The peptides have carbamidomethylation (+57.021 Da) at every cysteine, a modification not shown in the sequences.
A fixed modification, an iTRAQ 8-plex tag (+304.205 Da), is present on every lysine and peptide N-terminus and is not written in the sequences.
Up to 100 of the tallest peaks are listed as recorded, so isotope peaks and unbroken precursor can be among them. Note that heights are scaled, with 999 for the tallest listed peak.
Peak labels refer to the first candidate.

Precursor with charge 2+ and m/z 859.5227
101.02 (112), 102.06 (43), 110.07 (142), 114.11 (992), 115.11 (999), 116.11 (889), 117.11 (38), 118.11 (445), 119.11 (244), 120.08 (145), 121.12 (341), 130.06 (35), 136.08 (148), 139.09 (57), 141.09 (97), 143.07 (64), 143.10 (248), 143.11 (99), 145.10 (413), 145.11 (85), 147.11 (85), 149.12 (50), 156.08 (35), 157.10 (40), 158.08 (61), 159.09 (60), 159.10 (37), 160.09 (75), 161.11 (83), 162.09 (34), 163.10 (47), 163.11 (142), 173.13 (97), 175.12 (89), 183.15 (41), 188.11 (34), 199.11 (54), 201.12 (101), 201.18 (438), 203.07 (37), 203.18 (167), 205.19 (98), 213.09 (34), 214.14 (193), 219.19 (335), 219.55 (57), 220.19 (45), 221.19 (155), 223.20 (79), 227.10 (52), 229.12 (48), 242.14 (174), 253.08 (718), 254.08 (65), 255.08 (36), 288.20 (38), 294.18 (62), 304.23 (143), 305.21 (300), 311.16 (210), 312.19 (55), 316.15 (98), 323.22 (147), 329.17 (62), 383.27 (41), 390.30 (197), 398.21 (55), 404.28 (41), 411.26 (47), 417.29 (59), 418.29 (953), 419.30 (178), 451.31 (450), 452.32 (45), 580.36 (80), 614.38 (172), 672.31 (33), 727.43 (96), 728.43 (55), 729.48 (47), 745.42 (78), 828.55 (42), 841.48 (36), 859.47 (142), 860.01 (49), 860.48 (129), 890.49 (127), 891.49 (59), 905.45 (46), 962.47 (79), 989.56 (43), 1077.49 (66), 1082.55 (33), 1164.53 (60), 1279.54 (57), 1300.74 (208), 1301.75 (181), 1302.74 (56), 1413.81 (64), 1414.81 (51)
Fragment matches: y(1) +K 451.31, y(2) +E 580.36, y(3) +F 727.43, y(4) +Y 890.49, y(5) +V 989.56, y(8) +PTL 1300.74, b(1) +L 418.29, b(4) +PTL 729.48, b(5) +V 828.55, a(1) 390.30, int(PTL-H2O) 294.18, int(PTL) 312.19, int(PTLV) 411.26, imm. E 102.06, imm. Y 136.08, reporter 114.11, reporter 115.11, reporter 116.11, reporter 117.11, reporter 118.11, reporter 119.11, reporter 121.12, b(1) M+1 419.30, y(1) M+1 452.32, y(4) M+1 891.49, y(8) M+1 1301.75
Best match: LPTLVYFEK
P(correct): 99%
Runners-up: -
Modifications: only the fixed ones
Molecular formula: C69[13C]14H132N16[15N]2O20
Calculated monoisotopic mass: 1717.0276 Da
Error: +1.9 ppm
Backbone bonds with an ion: 6 of 8
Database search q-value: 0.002
Protein: Thioredoxin domain-containing protein (C7M84_014912, A0A423SS40)
Protein positions: 503-511

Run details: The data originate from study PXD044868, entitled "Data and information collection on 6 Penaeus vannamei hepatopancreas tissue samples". This sample is of Penaeus vannamei origin. The protease here was trypsin. Instrument: Q Exactive HF.